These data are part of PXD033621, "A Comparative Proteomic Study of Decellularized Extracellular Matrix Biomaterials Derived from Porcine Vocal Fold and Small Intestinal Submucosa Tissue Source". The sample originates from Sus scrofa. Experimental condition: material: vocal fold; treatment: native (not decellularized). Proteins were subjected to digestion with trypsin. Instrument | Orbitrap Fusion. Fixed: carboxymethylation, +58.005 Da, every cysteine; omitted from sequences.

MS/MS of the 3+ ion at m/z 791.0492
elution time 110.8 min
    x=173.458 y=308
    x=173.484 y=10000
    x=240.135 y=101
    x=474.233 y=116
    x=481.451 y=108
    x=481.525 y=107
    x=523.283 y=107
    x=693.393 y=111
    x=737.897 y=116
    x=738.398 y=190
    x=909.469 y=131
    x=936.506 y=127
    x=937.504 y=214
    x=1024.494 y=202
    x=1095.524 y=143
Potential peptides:
  GSLLGCSIDITSAADSEAVTFQK [0.60]
Measured neutral mass: 2370.126 Da
Annotated peaks: 240.135 b3-18, 523.283 y4, 693.393 y6, 909.469 y8, 1024.494 y9, 1095.524 y10